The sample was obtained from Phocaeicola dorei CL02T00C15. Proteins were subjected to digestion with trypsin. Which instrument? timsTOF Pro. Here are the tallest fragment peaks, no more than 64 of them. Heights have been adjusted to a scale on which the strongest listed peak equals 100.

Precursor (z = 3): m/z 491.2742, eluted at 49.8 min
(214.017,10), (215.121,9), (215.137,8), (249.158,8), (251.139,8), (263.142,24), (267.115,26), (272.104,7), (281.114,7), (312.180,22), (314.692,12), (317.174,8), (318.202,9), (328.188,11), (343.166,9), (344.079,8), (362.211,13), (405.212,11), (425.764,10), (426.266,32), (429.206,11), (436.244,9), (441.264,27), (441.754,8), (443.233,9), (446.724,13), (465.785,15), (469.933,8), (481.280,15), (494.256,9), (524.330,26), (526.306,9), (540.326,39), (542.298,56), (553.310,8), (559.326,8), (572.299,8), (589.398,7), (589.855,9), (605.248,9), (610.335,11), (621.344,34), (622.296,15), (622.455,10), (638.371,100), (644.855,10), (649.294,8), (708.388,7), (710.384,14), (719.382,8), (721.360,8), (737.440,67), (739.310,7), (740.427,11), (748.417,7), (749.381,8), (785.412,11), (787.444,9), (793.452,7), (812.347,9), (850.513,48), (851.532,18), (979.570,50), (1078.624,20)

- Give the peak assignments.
  * 267.115 = a2
* 312.180 = y2
* 328.188 = int(VVE)
* 425.764 = y7(2+)
* 481.280 = y8-H2O(2+)
* 524.330 = y4
* 621.344 = y5-NH3
* 622.296 = b5
* 638.371 = y5
* 737.440 = y6
* 850.513 = y7
* 979.570 = y8
* 1078.624 = y9

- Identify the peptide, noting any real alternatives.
  MYVVEIVNVLHR 99%

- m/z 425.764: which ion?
  mz=425.764; ion=y7(2+); description=the last 7 residues (IVNVLHR), charge 2+

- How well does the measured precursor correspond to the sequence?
  By calculation the m/z is 491.2745, which means an error of -0.6 ppm.

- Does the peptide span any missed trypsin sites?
  Zero.